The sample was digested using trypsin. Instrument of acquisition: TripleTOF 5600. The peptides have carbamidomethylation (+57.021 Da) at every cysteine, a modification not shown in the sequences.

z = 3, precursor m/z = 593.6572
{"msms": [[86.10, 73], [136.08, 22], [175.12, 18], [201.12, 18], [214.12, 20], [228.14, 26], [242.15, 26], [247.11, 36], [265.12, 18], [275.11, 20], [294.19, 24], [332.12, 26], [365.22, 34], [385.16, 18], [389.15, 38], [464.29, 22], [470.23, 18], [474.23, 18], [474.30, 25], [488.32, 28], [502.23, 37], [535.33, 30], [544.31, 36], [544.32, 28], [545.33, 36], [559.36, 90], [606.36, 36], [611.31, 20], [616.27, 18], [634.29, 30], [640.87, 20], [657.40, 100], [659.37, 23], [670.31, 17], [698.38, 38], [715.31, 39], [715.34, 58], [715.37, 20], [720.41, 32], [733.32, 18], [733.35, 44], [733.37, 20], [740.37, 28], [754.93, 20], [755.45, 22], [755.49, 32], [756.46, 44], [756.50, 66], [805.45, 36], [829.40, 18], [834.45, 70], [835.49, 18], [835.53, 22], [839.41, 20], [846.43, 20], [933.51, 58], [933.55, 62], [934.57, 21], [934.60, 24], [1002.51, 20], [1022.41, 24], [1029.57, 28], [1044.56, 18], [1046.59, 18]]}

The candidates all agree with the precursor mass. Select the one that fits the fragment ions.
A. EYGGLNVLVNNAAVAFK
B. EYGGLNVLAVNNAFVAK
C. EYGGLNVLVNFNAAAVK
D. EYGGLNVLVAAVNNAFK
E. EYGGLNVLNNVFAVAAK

A.

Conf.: 90%
Explained peaks:
294.19 y2
365.22 y3
464.29 y4
535.33 y5
606.36 y6
720.41 y7
834.45 y8
933.51 y9
1046.59 y10
634.29 b6
733.35 b7
846.43 b8
1029.57 y10-NH3
275.11 b2-H2O
332.12 b3-H2O
389.15 b4-H2O
502.23 b5-H2O
616.27 b6-H2O
715.34 b7-H2O
829.40 b8-NH3
228.14 int. GGL
242.15 int. AAV
86.10 imm. L/I
136.08 imm. Y